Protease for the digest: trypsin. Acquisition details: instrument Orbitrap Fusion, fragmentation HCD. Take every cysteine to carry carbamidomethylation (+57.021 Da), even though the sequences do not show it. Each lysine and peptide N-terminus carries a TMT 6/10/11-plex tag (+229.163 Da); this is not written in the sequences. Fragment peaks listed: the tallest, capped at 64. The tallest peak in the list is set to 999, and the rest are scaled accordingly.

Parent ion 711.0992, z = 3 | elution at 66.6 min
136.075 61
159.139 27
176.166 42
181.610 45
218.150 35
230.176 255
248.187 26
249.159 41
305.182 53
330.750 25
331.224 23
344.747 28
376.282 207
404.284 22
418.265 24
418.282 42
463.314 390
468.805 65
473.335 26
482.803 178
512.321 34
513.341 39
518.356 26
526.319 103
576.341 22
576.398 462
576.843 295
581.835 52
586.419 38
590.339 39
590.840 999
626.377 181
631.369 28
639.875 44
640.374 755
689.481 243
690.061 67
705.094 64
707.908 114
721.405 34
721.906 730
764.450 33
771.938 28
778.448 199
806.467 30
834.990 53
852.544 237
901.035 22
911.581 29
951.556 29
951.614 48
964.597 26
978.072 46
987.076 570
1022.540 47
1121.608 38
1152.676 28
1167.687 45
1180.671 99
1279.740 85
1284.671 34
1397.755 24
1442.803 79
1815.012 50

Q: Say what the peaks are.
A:
imm(Y): 136.075
b1: 331.224
b2++: 344.747
y1: 376.282
y5-NH3++: 418.265
b3++: 418.282
y2: 463.314
b4++: 482.803
b5++: 526.319
y3: 576.398
b6-H2O++: 581.835
b6++: 590.840
b7-H2O++: 631.369
y9-H2O++: 639.875
b7++: 640.374
y4: 689.481
prec-H2O+++: 705.094
b8++: 721.906
b9++: 778.448
b10++: 834.990
y5: 852.544
y11++: 901.035
y6: 951.614
b4: 964.597
a6: 1152.676
y8: 1167.687
b6: 1180.671
b7: 1279.740
b8: 1442.803

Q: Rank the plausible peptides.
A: {"TKFESEVYILSK": "99%"}

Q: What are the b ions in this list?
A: b1, b2, b3, b4, b5, b6, b7, b8, b9 and b10.